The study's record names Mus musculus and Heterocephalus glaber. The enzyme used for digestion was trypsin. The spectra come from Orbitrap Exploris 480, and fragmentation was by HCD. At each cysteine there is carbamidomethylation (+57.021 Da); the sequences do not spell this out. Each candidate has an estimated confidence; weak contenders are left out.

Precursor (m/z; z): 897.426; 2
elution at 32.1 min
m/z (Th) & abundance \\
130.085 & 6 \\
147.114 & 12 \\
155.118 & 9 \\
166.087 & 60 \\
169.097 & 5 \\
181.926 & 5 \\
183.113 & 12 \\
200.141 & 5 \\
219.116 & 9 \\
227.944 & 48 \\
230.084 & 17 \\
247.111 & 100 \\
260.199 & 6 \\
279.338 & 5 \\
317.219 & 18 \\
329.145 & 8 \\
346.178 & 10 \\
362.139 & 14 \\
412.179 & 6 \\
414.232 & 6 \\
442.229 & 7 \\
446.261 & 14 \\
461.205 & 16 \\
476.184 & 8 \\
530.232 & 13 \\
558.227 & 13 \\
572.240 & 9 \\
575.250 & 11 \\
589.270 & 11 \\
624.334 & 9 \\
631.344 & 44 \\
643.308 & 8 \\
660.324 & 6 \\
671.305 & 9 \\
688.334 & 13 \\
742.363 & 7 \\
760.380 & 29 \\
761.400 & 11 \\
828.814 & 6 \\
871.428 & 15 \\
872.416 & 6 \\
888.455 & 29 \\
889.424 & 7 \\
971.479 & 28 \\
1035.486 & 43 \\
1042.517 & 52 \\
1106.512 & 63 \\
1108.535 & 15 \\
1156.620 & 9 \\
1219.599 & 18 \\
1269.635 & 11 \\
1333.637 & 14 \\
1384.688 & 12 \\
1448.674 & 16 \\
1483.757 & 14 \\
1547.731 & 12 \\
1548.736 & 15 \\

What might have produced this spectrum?
VM[+15.9949]VDNLAM[+15.9949]QEGQEGIK
Estimated probability: 0.99

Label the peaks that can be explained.
  130.085 y(1)-NH3+
  147.114 y(1)+
  183.113 b(2)-CH4SO+
  219.116 a(2)+
  247.111 b(2)+
  260.199 y(2)+
  317.219 y(3)+
  329.145 int(VDN)
  346.178 b(3)+
  362.139 int(M[+15.9949]VD)
  442.229 int(VDNL)
  446.261 y(4)+
  461.205 b(4)+
  476.184 int(M[+15.9949]VDN)
  558.227 b(5)-NH3+
  575.250 b(5)+
  624.334 b(6)-CH4SO+
  631.344 y(6)+
  671.305 b(6)-NH3+
  688.334 b(6)+
  742.363 y(7)-H2O+
  760.380 y(7)+
  871.428 y(8)-NH3+
  888.455 y(8)+
  971.479 y(9)-CH4SO+
  1035.486 y(9)+
  1042.517 y(10)-CH4SO+
  1106.512 y(10)+
  1219.599 y(11)+
  1333.637 y(12)+
  1448.674 y(13)+
  1547.731 y(14)+
  1548.736 y(14)+ 13C